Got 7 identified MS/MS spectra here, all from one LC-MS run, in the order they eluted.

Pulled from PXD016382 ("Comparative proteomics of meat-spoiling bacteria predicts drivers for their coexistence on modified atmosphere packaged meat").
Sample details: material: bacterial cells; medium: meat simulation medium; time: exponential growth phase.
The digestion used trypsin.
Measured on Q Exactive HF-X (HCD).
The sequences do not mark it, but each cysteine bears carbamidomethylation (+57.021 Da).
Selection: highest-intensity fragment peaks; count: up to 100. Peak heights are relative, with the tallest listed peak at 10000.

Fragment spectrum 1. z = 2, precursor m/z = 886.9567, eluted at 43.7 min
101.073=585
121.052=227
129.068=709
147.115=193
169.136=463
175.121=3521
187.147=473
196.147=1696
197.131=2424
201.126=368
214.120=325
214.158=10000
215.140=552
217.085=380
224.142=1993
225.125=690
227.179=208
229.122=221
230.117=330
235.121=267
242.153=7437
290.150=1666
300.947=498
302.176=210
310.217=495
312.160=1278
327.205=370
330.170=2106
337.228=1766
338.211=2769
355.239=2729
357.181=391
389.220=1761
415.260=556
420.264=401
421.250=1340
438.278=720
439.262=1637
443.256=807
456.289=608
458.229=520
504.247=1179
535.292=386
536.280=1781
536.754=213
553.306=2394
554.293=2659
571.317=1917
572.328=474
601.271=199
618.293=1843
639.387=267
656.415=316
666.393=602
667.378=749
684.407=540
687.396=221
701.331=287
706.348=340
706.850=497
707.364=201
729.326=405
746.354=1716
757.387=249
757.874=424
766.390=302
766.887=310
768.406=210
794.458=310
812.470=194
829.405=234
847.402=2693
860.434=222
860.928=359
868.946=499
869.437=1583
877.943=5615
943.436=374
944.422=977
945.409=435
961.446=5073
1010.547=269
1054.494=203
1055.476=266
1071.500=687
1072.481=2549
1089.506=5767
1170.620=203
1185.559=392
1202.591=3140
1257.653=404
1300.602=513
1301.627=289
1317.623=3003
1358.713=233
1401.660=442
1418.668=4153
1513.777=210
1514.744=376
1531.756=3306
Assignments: 175.121 [y1 +R], 290.150 [y2 +D], 389.220 [y3 +V], 504.247 [y4 +D], 618.293 [y5 +N], 746.354 [y6 +Q], 847.402 [y7 +T], 961.446 [y8 +N], 1089.506 [y9 +Q], 1202.591 [y10 +I], 1317.623 [y11 +D], 1418.668 [y12 +T], 1531.756 [y13 +L], 242.153 [b2 +QI], 355.239 [b3 +L], 456.289 [b4 +T], 571.317 [b5 +D], 684.407 [b6 +I], 812.470 [b7 +Q], 601.271 [y5-NH3], 729.326 [y6-NH3], 943.436 [y8-H2O], 944.422 [y8-NH3], 1071.500 [y9-H2O], 1072.481 [y9-NH3], 1185.559 [y10-NH3], 1300.602 [y11-NH3], 701.331 [y12-NH3++], 757.874 [y13-NH3++], 224.142 [b2-H2O], 225.125 [b2-NH3], 337.228 [b3-H2O], 338.211 [b3-NH3], 438.278 [b4-H2O], 439.262 [b4-NH3], 553.306 [b5-H2O], 554.293 [b5-NH3], 666.393 [b6-H2O], 667.378 [b6-NH3], 794.458 [b7-H2O], 101.073 [a1], 214.158 [a2], 877.943 [precursor-H2O++], 187.147 [internal LT-CO], 197.131 [internal LT-H2O], 201.126 [internal DI-CO], 215.140 [internal LT], 217.085 [internal TD], 227.179 [internal IL], 229.122 [internal DI], 230.117 [internal TQ], 312.160 [internal LTD-H2O], 330.170 [internal LTD], 357.181 [internal DIQ], 443.256 [internal ILTD], 458.229 [internal TDIQ]
First choice: QILTDIQNTQNDVDR
How sure: 0.99
Precursor mass error: +16.2 ppm
Order not shown by the fragments: Q1-I2

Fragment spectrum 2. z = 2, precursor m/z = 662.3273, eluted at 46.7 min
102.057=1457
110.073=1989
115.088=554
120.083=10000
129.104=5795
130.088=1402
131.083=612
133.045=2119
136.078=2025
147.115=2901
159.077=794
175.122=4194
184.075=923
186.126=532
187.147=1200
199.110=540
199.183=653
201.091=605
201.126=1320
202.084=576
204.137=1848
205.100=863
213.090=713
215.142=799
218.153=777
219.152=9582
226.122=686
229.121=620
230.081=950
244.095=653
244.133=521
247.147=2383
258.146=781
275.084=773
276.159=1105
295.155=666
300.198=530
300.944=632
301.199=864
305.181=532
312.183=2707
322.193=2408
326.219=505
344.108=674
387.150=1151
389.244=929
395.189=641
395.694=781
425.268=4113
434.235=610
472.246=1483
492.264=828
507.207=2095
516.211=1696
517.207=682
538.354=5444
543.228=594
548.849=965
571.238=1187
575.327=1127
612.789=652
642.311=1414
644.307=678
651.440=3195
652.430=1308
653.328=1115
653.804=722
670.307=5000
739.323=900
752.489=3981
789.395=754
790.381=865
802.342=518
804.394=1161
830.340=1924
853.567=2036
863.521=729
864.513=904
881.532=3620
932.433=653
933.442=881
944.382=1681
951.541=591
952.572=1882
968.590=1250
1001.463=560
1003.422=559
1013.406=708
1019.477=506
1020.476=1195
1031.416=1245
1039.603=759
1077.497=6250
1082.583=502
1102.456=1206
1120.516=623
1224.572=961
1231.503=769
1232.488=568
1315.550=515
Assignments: 147.115 [y1 +K], 276.159 [y2 +E], 389.244 [y3 +I], 575.327 [y4 +W], 804.394 [y6 +ND], 933.442 [y7 +E], 1020.476 [y8 +S], 1077.497 [y9 +G], 1224.572 [y10 +F], 612.789 [y10++], 247.147 [b2 +VF], 129.104 [y1-H2O], 130.088 [y1-NH3], 258.146 [y2-H2O], 219.152 [a2], 653.804 [precursor-NH3++], 102.057 [immonium E], 120.083 [immonium F]
First choice: VFGSENDWIEK
How sure: 0.90
Precursor mass error: +19.5 ppm
Order not shown by the fragments: N6-D7

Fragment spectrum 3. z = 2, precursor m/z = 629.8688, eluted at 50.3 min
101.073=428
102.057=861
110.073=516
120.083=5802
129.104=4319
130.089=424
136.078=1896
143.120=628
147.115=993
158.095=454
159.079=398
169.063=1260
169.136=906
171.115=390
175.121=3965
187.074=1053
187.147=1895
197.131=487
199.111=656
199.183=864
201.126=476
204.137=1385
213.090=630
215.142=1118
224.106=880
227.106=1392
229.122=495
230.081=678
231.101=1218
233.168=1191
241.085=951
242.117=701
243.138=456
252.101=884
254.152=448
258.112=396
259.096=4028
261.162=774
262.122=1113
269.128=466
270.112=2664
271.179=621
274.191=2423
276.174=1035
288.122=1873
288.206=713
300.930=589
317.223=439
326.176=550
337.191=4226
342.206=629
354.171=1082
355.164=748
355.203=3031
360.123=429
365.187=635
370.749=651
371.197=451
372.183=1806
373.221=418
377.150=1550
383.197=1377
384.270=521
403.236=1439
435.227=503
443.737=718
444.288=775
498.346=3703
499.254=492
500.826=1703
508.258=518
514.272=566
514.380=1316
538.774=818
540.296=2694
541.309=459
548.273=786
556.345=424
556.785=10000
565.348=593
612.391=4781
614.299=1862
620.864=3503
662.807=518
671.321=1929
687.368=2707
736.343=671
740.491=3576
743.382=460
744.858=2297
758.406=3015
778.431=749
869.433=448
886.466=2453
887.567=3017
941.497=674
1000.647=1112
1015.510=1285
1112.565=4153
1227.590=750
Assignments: 175.121 [y1 +R], 288.206 [y2 +L], 498.346 [y4 +PL], 612.391 [y5 +N], 740.491 [y6 +K], 370.749 [y6++], 887.567 [y7 +F], 1000.647 [y8 +L], 500.826 [y8++], 565.348 [y9++ +E], 259.096 [b2 +EE], 372.183 [b3 +L], 158.095 [y1-NH3], 271.179 [y2-NH3], 384.270 [y3-NH3], 556.345 [y9-H2O++], 241.085 [b2-H2O], 354.171 [b3-H2O], 743.382 [b6-H2O], 102.057 [a1], 231.101 [a2], 620.864 [precursor-H2O++], 120.083 [immonium F]
First choice: EELFKNPLLR
How sure: 0.99
Precursor mass error: +11.8 ppm
Order not shown by the fragments: P7-L8
Looks chimeric with: EGTIFNDPEQAFHEVR [z=3] - 187.074 [b2], 274.191 [y2], 288.122 [b3], 403.236 [y3], 540.296 [y4], 687.368 [y5], 758.406 [y6], 886.466 [y7], 1015.510 [y8], 1112.565 [y9], 1227.590 [y10]

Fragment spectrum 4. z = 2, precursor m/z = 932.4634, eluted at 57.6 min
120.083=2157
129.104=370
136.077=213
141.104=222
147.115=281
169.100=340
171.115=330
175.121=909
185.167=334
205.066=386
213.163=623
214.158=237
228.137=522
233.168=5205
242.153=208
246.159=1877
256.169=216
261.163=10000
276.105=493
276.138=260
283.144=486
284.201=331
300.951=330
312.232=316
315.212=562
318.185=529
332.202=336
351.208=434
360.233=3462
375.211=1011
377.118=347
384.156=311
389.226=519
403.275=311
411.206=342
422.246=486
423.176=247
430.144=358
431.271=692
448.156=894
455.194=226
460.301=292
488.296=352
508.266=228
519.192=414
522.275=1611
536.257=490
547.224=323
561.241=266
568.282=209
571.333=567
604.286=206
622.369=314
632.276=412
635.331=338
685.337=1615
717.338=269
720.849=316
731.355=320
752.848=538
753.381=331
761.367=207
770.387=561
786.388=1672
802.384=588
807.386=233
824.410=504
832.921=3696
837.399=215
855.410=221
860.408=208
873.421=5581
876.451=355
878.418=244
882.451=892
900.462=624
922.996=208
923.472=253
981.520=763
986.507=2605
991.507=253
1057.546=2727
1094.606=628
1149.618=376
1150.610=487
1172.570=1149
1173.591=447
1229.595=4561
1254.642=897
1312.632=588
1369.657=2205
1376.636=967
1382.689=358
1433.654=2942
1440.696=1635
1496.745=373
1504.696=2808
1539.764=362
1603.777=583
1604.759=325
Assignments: 175.121 [y1 +R], 246.159 [y2 +A], 522.275 [y4 +FE], 685.337 [y5 +Y], 786.388 [y6 +T], 873.421 [y7 +S], 986.507 [y8 +L], 1057.546 [y9 +A], 1172.570 [y10 +D], 1229.595 [y11 +G], 1376.636 [y12 +M(ox)], 1433.654 [y13 +G], 717.338 [y13++], 1504.696 [y14 +A], 752.848 [y14++], 1603.777 [y15 +V], 802.384 [y15++], 261.163 [b2 +FL], 360.233 [b3 +V], 431.271 [b4 +A], 488.296 [b5 +G], 635.331 [b6 +M(ox)], 807.386 [b8 +GD], 878.418 [b9 +A], 991.507 [b10 +L], 855.410 [y7-H2O], 1312.632 [y12-CH4SO], 1369.657 [y13-CH4SO], 1440.696 [y14-CH4SO], 720.849 [y14-CH4SO++], 1539.764 [y15-CH4SO], 770.387 [y15-CH4SO++], 571.333 [b6-CH4SO], 860.408 [b9-H2O], 233.168 [a2], 403.275 [a4], 460.301 [a5], 900.462 [precursor-CH4SO++], 171.115 [internal VA], 185.167 [internal LV-CO], 205.066 [internal GM(ox)], 213.163 [internal LV], 228.137 [internal VAG], 276.105 [internal AGM(ox)], 284.201 [internal LVA], 377.118 [internal GM(ox)GD], 120.083 [immonium F], 136.077 [immonium Y]
First choice: FLVAGM(ox)GDALSTYFEAR
How sure: 0.99
Precursor mass error: +13.4 ppm
Order not shown by the fragments: F1-L2, F14-E15

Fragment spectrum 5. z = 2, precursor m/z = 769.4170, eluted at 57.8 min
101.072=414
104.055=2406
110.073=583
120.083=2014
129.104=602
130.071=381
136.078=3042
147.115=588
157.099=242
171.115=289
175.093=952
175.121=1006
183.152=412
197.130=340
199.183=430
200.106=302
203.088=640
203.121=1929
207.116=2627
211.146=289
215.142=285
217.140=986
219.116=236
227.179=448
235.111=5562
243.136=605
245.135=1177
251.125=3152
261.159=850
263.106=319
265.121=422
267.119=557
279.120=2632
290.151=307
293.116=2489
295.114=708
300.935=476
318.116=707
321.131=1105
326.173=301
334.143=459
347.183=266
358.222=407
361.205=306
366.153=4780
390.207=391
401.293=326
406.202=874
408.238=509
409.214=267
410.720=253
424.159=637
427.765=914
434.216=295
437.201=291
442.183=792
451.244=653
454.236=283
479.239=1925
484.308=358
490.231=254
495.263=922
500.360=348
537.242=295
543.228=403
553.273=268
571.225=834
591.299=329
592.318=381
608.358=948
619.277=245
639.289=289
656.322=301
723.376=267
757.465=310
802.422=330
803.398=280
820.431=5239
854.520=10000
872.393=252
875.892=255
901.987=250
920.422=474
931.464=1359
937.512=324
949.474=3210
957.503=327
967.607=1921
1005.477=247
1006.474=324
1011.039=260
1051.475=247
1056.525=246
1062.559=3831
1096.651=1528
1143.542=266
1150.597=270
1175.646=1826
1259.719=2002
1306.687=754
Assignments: 175.121 [y1 +R], 401.293 [y3 +II], 500.360 [y4 +V], 757.465 [y6 +QE], 854.520 [y7 +P], 427.765 [y7++], 967.607 [y8 +L], 484.308 [y8++], 1096.651 [y9 +E], 1259.719 [y10 +Y], 279.120 [b2 +FM], 442.183 [b3 +Y], 571.225 [b4 +E], 251.125 [a2], 406.202 [internal YEL], 424.159 [internal MYE], 454.236 [internal PQEV], 537.242 [internal MYEL], 101.072 [immonium Q], 104.055 [immonium M], 120.083 [immonium F], 136.078 [immonium Y]
First choice: FMYELPQEVIIR
How sure: 0.99
Precursor mass error: +12.0 ppm
Order not shown by the fragments: F1-M2, Q7-E8
Looks chimeric with: MADFAQYAFDHSWIEAEDR [z=3] - 203.088 [b2], 290.151 [y2], 318.116 [b3], 490.231 [y4], 619.277 [y5], 1005.477 [y8]

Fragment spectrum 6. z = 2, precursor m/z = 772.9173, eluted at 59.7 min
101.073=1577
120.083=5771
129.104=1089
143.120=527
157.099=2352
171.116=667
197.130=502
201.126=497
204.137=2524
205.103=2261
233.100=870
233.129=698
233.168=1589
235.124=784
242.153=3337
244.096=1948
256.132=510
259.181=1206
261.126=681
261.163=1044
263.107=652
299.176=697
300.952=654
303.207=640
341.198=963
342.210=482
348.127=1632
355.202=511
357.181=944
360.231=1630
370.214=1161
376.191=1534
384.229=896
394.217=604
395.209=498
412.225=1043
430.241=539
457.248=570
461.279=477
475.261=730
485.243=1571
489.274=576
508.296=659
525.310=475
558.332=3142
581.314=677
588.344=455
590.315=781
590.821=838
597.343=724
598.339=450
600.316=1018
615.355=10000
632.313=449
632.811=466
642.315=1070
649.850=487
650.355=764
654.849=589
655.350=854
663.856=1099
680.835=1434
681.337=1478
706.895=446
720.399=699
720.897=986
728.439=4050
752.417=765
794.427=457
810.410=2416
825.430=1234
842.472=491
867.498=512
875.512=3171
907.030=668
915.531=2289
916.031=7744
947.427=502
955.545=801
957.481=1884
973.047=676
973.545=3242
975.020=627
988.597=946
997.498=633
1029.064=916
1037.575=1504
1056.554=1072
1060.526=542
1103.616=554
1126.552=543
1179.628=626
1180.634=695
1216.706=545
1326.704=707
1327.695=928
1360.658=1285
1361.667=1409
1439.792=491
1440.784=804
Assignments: 430.241 [y4], 642.315 [y6 +PD], 357.181 [y7++ +A], 810.410 [y8 +P], 957.481 [y9 +F], 1056.554 [y10 +V], 263.107 [b2 +FD], 376.191 [b3 +I], 489.274 [b4 +I], 588.344 [b5 +V], 129.104 [y1-H2O], 412.225 [y4-H2O], 461.279 [a4], 120.083 [immonium F]
First choice: FDIIVFPAPDAPDK
How sure: 0.90
Precursor mass error: +18.0 ppm
Order not shown by the fragments: F1-D2, P9-D10, A11-K14

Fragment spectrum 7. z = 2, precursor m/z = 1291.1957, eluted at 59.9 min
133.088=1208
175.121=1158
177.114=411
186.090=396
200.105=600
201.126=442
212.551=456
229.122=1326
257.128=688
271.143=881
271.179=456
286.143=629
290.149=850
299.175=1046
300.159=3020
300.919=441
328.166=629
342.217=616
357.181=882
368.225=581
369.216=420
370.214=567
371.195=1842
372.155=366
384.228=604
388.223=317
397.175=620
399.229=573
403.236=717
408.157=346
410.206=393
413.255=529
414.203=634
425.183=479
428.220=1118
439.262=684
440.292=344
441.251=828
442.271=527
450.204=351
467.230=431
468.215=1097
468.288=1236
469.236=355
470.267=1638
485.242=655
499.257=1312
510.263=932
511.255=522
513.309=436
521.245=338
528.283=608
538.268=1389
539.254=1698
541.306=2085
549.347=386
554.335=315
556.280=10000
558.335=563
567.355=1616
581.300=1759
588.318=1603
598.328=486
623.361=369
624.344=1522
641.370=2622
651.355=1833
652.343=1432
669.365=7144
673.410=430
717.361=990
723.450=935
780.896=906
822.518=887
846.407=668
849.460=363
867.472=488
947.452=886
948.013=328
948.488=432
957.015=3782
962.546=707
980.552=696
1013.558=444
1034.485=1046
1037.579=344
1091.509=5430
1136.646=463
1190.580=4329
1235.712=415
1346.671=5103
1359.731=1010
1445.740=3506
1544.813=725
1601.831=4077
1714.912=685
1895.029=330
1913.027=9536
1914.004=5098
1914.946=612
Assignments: 175.121 [y1 +R], 290.149 [y2 +D], 403.236 [y3 +I], 588.318 [y5 +GQ], 717.361 [y6 +E], 846.407 [y7 +E], 947.452 [y8 +T], 1034.485 [y9 +S], 1091.509 [y10 +G], 1190.580 [y11 +V], 1346.671 [y13 +GV], 1445.740 [y14 +V], 1544.813 [y15 +V], 1601.831 [y16 +G], 1714.912 [y17 +L], 1913.027 [y19 +PT], 957.015 [y19++], 1013.558 [y20++ +I], 229.122 [b2 +DL], 300.159 [b3 +A], 371.195 [b4 +A], 499.257 [b5 +Q], 556.280 [b6 +G], 669.365 [b7 +I], 867.472 [b9 +PT], 980.552 [b10 +L], 1037.579 [b11 +G], 1136.646 [b12 +V], 1235.712 [b13 +V], 948.013 [y19-H2O++], 538.268 [b6-H2O], 539.254 [b6-NH3], 651.355 [b7-H2O], 652.343 [b7-NH3], 849.460 [b9-H2O], 962.546 [b10-H2O], 201.126 [a2], 528.283 [a6], 641.370 [a7], 186.090 [internal QG], 200.105 [internal AQ], 257.128 [internal AQG], 271.143 [internal AAQ], 299.175 [internal QGI], 328.166 [internal AAQG], 357.181 [internal QID], 369.216 [internal GIPT], 370.214 [internal AQGI], 384.228 [internal LAAQ], 414.203 [internal GQID], 428.220 [internal EGQI], 468.288 [internal PTLGV], 567.355 [internal PTLGVV]
First choice: DLAAQGIPTLGVVGVVGSTEEGQIDR
How sure: 0.99
Precursor mass error: +14.5 ppm
Order not shown by the fragments: D1-L2, P8-T9, G14-V15, G22-Q23